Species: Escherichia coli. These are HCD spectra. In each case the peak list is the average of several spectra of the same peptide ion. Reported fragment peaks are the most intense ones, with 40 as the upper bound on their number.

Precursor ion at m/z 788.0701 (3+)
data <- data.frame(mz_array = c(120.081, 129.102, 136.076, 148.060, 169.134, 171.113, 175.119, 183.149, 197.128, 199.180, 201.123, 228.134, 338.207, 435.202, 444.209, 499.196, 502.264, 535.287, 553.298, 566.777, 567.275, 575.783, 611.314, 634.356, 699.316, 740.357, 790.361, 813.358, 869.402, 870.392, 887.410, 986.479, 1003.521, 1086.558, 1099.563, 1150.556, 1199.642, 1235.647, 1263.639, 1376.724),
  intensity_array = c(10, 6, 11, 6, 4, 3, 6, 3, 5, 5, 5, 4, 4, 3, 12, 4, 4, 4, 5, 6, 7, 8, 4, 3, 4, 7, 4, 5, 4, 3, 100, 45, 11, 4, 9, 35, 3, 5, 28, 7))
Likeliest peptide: Q(-17.03)LINTVHVDM(+15.99)LIVPLRDEEE
Chance of being right: 0.90
Cleavages seen: 9 of 19
Protein: Universal stress protein A (uspA, P0AED0)
Position in protein: 125-144
Organism: Escherichia coli
Marked peaks: 887.410: y(7)+ | 986.479: y(8)+ | 1150.556: b(10)+ | 1263.639: b(11)+ | 444.209: y(7)++ | 1003.521: b(9)+ | 1099.563: y(9)+ | 575.783: b(10)++ | 740.357: internal PLRDEE | 567.275: b(10)-H2O++ isotope | 1376.724: b(12)+ | 148.060: y(1)+ | 566.777: b(10)-H2O++ | 197.128: a(2)+ | 553.298: b(5)+ | 201.123: internal TV | 1235.647: a(11)+ | 502.264: b(9)++ | 499.196: internal HVDM(+15.99) | 228.134: internal IN | 790.361: y(6)+ | 535.287: b(5)-H2O+ | 611.314: internal PLRDE | 338.207: b(3)+ | 869.402: y(7)-H2O+ | 1086.558: b(10)-CH4SO+ | 634.356: b(6)-H2O+ | 1199.642: b(11)-CH4SO+ | 870.392: y(7)-NH3+ | 435.202: y(7)-H2O++